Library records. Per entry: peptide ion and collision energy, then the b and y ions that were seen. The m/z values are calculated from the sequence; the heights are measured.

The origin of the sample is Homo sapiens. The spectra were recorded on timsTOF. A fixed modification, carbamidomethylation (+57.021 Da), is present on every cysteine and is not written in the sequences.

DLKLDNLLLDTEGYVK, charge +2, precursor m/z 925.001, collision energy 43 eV
466.266[92] y4
470.297[55] b4
696.356[47] y6
812.451[72] b7
924.467[100] y8
925.535[72] b8
1037.551[53] y9
1150.635[48] y10
1383.737[38] b12
1492.789[58] y13

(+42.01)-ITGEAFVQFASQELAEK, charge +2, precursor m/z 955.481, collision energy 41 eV
257.150[46] b2
276.155[20] y2
347.193[18] y3
443.214[79] b4
460.277[34] y4
514.251[79] b5
589.319[34] y5
661.319[100] b6
717.378[34] y6
760.388[66] b7
804.410[27] y7
875.447[59] y8
888.446[23] b8
1022.515[27] y9
1035.515[34] b9
1106.552[30] b10
1150.574[39] y10
1193.584[24] b11
1249.642[14] y11
1321.642[12] b12
1396.711[20] y12
1450.685[27] b13
1467.748[29] y13
1596.790[16] y14
1653.812[12] y15

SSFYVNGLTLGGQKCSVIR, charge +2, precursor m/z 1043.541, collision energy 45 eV
387.271[88] y3
485.203[52] b4
584.271[68] b5
634.334[45] y5
755.336[100] b7
868.420[73] b8
1004.531[32] y9
1196.595[41] b12
1388.768[30] y13

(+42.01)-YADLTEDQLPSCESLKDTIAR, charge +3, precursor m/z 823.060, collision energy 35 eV
246.156[63] y2
277.118[87] b2
359.240[51] y3
392.145[92] b3
460.288[34] y4
505.229[56] b4
516.788[77] y9++
575.315[31] y5
596.803[95] y10++
606.277[68] b5
640.319[60] y11++
688.846[75] y12++
735.320[24] b6
745.388[43] y13++
809.417[44] y14++
850.346[33] b7
866.930[64] y15++
931.452[36] y16++
978.405[29] b8
981.975[61] y17++
1032.568[23] y9
1038.518[56] y18++
1091.489[46] b9
1096.031[48] y19++
1111.512[18] b19++
1131.550[100] y20++
1376.684[19] y12

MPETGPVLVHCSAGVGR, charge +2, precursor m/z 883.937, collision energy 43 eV
516.212[81] b5
712.333[82] b7
1251.663[77] y12
1308.684[84] y13
1409.732[100] y14

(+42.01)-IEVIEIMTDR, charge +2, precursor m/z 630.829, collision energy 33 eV
285.145[100] b2
384.213[31] b3
391.194[34] y3
497.297[36] b4
522.234[40] y4
635.318[52] y5
739.424[36] b6
764.361[79] y6
877.445[69] y7
976.513[71] y8
1105.556[17] y9

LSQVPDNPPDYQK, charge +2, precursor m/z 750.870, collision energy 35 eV
329.182[29] b3
428.250[54] b4
438.235[21] y3
553.262[29] y4
640.330[16] b6
650.314[21] y5
747.367[18] y6
754.373[31] b7
861.410[27] y7
976.437[19] y8
1073.490[100] y9
1172.558[19] y10
1226.569[13] b11
1300.617[22] y11
1387.649[28] y12

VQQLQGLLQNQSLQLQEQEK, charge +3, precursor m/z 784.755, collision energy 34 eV
228.134[36] b2
276.155[20] y2
356.193[52] b3
404.214[66] y3
451.733[67] y7++
469.277[43] b4
508.275[82] y8++
533.257[33] y4
551.791[45] y9++
597.336[44] b5
615.820[22] y10++
654.357[19] b6
661.315[53] y5
672.841[55] y11++
736.871[72] y12++
767.441[69] b7
774.399[49] y6
793.413[50] y13++
849.955[30] y14++
878.465[35] y15++
880.525[26] b8
902.458[100] y7
942.495[22] y16++
999.037[61] y17++
1008.584[18] b9
1015.542[42] y8
1063.066[33] y18++
1102.574[29] y9
1122.627[13] b10
1230.632[29] y10
1250.685[50] b11
1337.717[31] b12
1344.675[10] y11
1450.801[12] b13
1472.734[14] y12
1585.818[18] y13

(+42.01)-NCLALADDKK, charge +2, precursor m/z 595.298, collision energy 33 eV
275.208[25] y2
317.091[59] b2
390.235[39] y3
430.175[28] b3
501.213[52] b4
505.262[30] y4
576.299[41] y5
614.297[26] b5
685.334[31] b6
689.383[100] y6
760.420[63] y7
873.504[23] y8
1033.535[23] y9
1043.483[10] b9

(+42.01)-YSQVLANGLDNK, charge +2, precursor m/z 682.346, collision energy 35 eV
293.113[30] b2
376.183[100] y3
421.172[92] b3
489.267[52] y4
520.240[57] b4
546.288[82] y5
660.331[31] y6
731.368[73] y7
844.452[78] y8
943.521[33] y9
988.510[42] b9
1071.579[27] y10
1158.611[35] y11

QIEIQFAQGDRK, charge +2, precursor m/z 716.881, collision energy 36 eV
371.193[40] b3
475.262[77] y4
484.277[21] b4
603.321[29] y5
612.335[55] b5
674.358[100] y6
821.426[36] y7
830.441[34] b7
949.485[19] y8
1062.569[32] y9
1191.612[22] y10

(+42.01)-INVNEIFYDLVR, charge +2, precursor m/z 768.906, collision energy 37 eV
270.145[100] b2
274.187[54] y2
369.213[46] b3
387.271[53] y3
483.256[97] b4
502.298[77] y4
612.299[35] b5
665.362[26] y5
725.383[44] b6
812.430[79] y6
872.451[27] b7
925.514[57] y7
1035.515[17] b8
1054.557[51] y8
1168.600[66] y9
1267.668[20] y10
1362.694[46] b11
1381.711[20] y11